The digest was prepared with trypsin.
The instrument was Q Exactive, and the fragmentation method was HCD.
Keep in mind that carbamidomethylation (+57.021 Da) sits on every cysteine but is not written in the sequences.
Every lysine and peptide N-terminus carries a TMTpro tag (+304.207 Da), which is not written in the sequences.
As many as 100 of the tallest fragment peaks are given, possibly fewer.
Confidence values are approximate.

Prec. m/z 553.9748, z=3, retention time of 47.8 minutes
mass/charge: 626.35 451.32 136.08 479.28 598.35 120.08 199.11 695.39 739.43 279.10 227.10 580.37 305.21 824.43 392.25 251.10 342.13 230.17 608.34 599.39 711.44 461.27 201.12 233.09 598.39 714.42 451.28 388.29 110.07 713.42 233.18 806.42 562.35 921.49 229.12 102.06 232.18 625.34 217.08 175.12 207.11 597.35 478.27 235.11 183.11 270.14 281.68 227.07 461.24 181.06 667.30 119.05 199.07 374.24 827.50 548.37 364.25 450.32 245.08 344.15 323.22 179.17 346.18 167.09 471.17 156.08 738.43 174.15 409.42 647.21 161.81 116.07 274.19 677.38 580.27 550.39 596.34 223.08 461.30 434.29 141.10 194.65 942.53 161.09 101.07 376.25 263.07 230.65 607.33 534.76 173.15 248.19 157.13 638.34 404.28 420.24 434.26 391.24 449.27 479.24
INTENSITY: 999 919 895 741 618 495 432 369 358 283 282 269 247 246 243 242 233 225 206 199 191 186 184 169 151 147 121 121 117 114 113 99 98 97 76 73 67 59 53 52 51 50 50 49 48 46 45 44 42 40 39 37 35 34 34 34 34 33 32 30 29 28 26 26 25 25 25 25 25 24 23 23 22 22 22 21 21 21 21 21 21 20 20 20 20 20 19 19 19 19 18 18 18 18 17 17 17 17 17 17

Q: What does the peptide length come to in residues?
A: Residue count: 9.

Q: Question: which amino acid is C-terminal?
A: Residue: lysine (K).

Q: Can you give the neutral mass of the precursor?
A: First m/z − 1.00728, then × 3: 1658.903 Da.

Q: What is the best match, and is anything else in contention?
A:
1) SSFLPEDEK | almost certain, 99%

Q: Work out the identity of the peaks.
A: {"immonium E": 102.06, "immonium F": 120.08, "internal PE-CO": 199.11, "internal SF-CO": 207.11, "internal ED-CO": 217.08, "internal ED-H2O": 227.07, "internal PE": 227.10, "internal SF": 235.11, "internal ED": 245.08, "y2-H2O++": 281.68, "whole tag": 305.21, "internal PED": 342.13, "a1+": 364.25, "b1+": 392.25, "y1-NH3+": 434.29, "a2+": 451.28, "y1+": 451.32, "y5++": 461.24, "b2-H2O+": 461.27, "internal PEDE": 471.17, "b2+": 479.28, "y2-H2O+": 562.35, "y2+": 580.37, "a3+": 598.35, "b3-H2O+": 608.34, "b3+": 626.35, "y3-H2O+": 677.38, "y3+": 695.39, "a4+": 711.44, "b4+": 739.43, "y4-H2O+": 806.42, "y4+": 824.43, "y5+": 921.49}

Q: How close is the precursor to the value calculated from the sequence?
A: Against the calculated m/z of 553.9744, the error is +0.8 ppm.

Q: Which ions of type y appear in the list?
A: y1, y2, y3, y4 and y5.

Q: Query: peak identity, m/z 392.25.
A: The ion at m/z 392.25 is b1+, corresponding to the first residue (S), charge 1+.

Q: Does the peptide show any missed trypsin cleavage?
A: Missed sites: 0.